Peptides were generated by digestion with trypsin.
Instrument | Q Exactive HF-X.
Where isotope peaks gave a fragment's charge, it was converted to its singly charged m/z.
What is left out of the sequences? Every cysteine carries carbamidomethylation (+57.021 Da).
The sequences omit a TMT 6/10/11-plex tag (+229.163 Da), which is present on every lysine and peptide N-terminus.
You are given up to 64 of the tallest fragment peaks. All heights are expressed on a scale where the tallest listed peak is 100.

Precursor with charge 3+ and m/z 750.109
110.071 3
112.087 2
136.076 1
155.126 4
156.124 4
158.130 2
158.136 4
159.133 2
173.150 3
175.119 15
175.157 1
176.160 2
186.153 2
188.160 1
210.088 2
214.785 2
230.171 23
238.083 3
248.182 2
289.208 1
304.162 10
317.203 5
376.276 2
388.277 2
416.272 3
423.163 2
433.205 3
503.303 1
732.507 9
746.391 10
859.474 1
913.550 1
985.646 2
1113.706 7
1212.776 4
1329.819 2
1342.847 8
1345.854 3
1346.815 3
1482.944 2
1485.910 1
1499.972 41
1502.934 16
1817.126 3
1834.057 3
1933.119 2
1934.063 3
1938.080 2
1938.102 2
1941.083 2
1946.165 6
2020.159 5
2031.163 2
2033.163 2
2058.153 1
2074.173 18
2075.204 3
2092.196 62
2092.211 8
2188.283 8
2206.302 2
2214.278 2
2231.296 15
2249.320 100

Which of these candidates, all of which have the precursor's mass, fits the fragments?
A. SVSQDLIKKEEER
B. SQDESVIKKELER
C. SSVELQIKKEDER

A fits best. Count of matched b and y ions: 10 for A, 4 for B and 5 for C.

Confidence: 0.99
Fragment annotation: {"112.087": "imm R-NH3", "175.119": "y1", "230.171": "whole tag", "289.208": "a1", "304.162": "y2", "317.203": "b1", "388.277": "a2", "416.272": "b2", "433.205": "y3", "503.303": "b3", "746.391": "b5", "859.474": "b6", "1329.819": "b8", "1485.910": "y8-NH3", "1502.934": "y8"}